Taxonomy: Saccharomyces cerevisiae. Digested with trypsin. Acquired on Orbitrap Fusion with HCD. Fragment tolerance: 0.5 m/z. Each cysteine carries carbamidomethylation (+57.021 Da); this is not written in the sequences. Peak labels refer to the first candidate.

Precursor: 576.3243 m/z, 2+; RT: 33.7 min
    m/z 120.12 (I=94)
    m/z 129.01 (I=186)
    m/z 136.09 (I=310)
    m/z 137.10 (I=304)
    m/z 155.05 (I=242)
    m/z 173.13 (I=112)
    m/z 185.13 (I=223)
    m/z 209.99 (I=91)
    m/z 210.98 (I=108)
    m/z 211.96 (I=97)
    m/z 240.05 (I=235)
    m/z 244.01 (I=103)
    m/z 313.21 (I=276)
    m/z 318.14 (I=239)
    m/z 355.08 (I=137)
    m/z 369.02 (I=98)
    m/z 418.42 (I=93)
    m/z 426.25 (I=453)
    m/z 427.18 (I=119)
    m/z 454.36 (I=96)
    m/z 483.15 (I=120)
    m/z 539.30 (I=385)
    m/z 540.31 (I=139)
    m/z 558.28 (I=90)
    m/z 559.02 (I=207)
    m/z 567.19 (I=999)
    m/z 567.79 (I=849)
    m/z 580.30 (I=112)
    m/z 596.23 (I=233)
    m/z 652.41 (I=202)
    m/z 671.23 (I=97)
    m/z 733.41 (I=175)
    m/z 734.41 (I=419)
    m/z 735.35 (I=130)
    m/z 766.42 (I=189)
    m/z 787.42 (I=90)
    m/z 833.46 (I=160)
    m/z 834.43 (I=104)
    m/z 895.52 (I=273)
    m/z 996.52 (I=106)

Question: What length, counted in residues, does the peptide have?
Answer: It has 9 residues.

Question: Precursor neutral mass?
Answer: Applying (m/z − 1.00728) × 2 yields 1150.634 Da.

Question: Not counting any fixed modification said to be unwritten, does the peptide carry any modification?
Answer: Yes. On the peptide: a heavy SILAC label on R9.

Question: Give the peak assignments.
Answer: 185.13 (y1), 240.05 (b2-NH3), 313.21 (y2), 426.25 (y3), 427.18 (y3 M+1), 483.15 (b4-NH3), 539.30 (y4), 540.31 (y4 M+1), 567.19 (precursor-H2O²⁺), 596.23 (b5-NH3), 652.41 (y5), 766.42 (y6), 895.52 (y7)

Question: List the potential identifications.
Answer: QQENLLIQR(+10)
Estimated probability: 0.99

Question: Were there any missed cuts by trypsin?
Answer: The peptide contains none.

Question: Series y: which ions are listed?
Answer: y1, y2, y3, y4, y5, y6 and y7.

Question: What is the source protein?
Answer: SWI/SNF complex subunit SWI3 (SWI3, P32591), residues 718 to 726.

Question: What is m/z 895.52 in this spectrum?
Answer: The identity of the m/z 895.52 peak is y7: the last 7 residues (ENLLIQR), charge 1+.